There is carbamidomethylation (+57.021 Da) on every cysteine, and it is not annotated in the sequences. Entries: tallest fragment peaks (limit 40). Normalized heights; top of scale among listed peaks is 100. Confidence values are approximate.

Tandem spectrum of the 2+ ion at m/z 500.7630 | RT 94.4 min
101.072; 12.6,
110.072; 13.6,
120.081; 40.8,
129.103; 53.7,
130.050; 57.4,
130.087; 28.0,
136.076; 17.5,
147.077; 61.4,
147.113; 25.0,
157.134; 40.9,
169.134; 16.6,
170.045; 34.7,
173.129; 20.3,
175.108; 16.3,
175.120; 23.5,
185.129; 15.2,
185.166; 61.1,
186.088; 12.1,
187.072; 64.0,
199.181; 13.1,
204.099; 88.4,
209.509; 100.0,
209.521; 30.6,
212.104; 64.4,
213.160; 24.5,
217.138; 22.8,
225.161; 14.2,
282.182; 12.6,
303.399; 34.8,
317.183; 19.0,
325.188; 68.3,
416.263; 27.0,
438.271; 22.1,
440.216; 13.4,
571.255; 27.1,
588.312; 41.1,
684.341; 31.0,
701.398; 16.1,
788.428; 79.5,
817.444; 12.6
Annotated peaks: 101.072 is imm Q; 130.050 is y1-NH3; 147.077 is y1; 186.088 is y2-H2O; 187.072 is y2-NH3; 204.099 is y2; 217.138 is a2; 317.183 is y3; 325.188 is internal PNI; 438.271 is internal PNII; 440.216 is internal DPNI; 571.255 is b5; 684.341 is b6
ID: IMDPNIIGQ (prob. 0.99)
Modified residues: none; Theoretical neutral mass: 999.5059 Da; Precursor mass error: +5.5 ppm; Bond coverage: 4 of 8; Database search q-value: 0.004; Precursor neutral mass: 999.511 Da; Termini: one end was not made by the enzyme; Residues the ladder does not order: I1-N5

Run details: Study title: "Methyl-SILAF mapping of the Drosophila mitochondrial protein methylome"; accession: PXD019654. Organism: Drosophila melanogaster. The enzyme used for digestion was trypsin. Fragmentation: HCD.